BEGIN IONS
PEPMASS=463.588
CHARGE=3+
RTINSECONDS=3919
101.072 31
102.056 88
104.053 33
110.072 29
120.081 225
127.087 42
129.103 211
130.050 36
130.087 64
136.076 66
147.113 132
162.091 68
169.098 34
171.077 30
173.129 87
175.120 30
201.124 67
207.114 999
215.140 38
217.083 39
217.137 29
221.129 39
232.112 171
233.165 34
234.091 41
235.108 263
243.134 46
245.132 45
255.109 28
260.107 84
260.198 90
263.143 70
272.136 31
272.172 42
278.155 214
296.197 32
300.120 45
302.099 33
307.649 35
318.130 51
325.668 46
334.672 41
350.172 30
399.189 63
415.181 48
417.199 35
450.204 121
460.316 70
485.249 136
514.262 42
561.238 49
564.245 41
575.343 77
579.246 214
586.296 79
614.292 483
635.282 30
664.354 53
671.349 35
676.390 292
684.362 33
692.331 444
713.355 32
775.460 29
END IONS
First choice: DRVNEVTDTVLK (0.99)
Mods: none; Calculated monoisotopic mass: 1387.7307 Da; Cleavages seen: 8 of 11; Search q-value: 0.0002; Protein's organism: Nematostella vectensis; Precursor neutral mass: 1387.742 Da
Ions assigned: 102.056 E immonium; 129.103 y1-H2O; 130.087 y1-NH3; 147.113 y1; 255.109 b2-NH3; 260.198 y2; 272.136 b2; 300.120 int. TDT-H2O; 307.649 b5 2+; 318.130 int. TDT; 417.199 int. VTDT; 460.316 y4; 485.249 b4; 575.343 y5; 586.296 a5; 614.292 b5; 676.390 y6; 713.355 b6; 775.460 y7

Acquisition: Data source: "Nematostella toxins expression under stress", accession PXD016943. The sample was taken from Nematostella vectensis. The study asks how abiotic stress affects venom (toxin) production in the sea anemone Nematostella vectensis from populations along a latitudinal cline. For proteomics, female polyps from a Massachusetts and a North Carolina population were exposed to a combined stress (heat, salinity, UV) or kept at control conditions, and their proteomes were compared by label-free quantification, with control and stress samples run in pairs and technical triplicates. Experimental condition: material: whole polyps (3 females pooled); strain: North Carolina population; treatment: control (20 °C, normal conditions). Proteins were cut into peptides with trypsin. The instrument was Q Exactive, and the fragmentation method was HCD.